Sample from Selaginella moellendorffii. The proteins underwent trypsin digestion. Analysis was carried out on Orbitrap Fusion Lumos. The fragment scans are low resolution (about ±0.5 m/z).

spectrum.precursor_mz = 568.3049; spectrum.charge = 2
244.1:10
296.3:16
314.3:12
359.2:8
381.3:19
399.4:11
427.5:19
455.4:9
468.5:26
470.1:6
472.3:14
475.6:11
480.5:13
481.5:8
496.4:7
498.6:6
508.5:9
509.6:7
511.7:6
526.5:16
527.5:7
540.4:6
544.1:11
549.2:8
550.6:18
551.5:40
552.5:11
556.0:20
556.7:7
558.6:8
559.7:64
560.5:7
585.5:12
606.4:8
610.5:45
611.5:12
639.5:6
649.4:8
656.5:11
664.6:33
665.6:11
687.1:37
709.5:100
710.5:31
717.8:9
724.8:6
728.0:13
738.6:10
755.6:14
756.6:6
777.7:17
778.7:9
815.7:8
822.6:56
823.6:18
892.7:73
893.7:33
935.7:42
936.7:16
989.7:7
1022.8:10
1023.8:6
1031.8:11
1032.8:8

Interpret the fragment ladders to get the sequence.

In neutral form, the 2+ precursor at m/z 568.3049 has a mass of 1134.595 Da.

For the y series, read from the C-terminus and start from water plus a proton (19.018):
y ion 381.3: +362.3 = unidentified residues
y ion 480.5: +99.2 = V
y ion 551.5: +71.0 = A
y ion 664.6: +113.1 = L/I
y ion 777.7: +113.1 = L/I
y ion 892.7: +115.0 = D
Between the last y ion and the whole peptide (MH+): 242.9 = tentatively D + K/Q, or E + N, or G + W, or R + S, order unknown

b series (read from the N-terminus; start 1.007, a proton):
b2 244.1: +243.1 = tentatively D + K/Q, or E + N, or G + W, or R + S, order unknown
b3 359.2: +115.1 = D
b4 472.3: +113.1 = L/I
b5 585.5: +113.2 = L/I
b6 656.5: +71.0 = A
b7 755.6: +99.1 = V
b ion 989.7: +234.1 = unidentified residues
From the final b ion to the whole peptide (MH+ minus water): 127.9 = K/Q

Sequence with mass gaps: <243.1>DLLAV<234.1>(K/Q). Leu and Ile weigh the same, so both are written L.

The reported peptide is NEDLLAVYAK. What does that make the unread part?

243.1 Da is NE, whose residues add up to 243.086.
234.1 Da is YA, whose residues add up to 234.100.
Whole peptide: calculated 1134.592 Da, measured 1134.595.

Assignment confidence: very high
Peak labels:
244.1  b2
359.2  b3
381.3  y3
455.4  b4-17
472.3  b4
480.5  y4
551.5  y5
552.5  y5 M+1
559.7  parent-18^2+
585.5  b5
639.5  b6-17
656.5  b6
664.6  y6
665.6  y6 M+1
755.6  b7
756.6  b7 M+1
777.7  y7
778.7  y7 M+1
892.7  y8
893.7  y8 M+1
989.7  b9